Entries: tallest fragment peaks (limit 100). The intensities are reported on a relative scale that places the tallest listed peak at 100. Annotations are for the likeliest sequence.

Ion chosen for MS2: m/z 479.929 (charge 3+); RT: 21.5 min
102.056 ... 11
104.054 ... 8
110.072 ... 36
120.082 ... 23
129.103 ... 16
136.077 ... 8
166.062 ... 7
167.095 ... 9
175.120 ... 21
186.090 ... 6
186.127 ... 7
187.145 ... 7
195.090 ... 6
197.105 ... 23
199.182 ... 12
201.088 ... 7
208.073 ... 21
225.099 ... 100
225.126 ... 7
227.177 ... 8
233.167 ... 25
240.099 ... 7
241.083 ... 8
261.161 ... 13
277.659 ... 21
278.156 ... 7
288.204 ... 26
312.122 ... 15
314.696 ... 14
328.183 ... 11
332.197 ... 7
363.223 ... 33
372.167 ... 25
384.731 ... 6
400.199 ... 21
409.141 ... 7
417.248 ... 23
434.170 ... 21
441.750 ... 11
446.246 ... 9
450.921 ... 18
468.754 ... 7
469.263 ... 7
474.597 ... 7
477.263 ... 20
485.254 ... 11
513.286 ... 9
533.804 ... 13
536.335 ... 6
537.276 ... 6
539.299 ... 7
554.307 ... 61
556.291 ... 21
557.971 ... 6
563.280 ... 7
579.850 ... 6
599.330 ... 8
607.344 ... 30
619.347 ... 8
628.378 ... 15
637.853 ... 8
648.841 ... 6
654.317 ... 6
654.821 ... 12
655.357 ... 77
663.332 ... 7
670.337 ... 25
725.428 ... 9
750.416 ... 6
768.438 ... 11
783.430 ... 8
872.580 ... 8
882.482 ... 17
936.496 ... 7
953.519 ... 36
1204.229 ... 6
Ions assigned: 175.120 (y1 +R) | 288.204 (y2 +I) | 417.248 (y3 +E) | 554.307 (y4 +H) | 277.659 (y4 2+) | 655.357 (y5 +T) | 328.183 (y5 2+) | 768.438 (y6 +I) | 882.482 (y7 +N) | 441.750 (y7 2+) | 953.519 (y8 +A) | 477.263 (y8 2+) | 533.804 (y9 2+ +L) | 607.344 (y10 2+ +F) | 225.099 (b2 +SH) | 372.167 (b3 +F) | 485.254 (b4 +L) | 556.291 (b5 +A) | 670.337 (b6 +N) | 783.430 (b7 +I) | 537.276 (y4-NH3) | 936.496 (y8-NH3) | 468.754 (y8-NH3 2+) | 197.105 (a2) | 186.090 (AN internal) | 233.167 (FL-CO internal) | 261.161 (FL internal) | 332.197 (FLA internal) | 446.246 (FLAN internal) | 102.056 (immonium E) | 110.072 (immonium H) | 120.082 (immonium F)
Suggested sequence: SHFLANITHEIR
Confidence: 99%
PTMs: none | Formula: C64H100N20O18 | Matched intensity: 63% | Backbone bonds with an ion: 10 of 11

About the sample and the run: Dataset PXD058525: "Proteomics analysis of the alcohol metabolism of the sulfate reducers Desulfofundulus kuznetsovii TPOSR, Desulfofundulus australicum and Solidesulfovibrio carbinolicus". Sample details: material: cells; genotype: wild type; treatment: electron donor: ethanol; dose: 20 mM; medium: sulfate basal medium with cobalt and vitamin B12; time: mid-exponential phase. The enzyme used for digestion was trypsin. Recorded with HCD fragmentation (instrument: Orbitrap Exploris 480).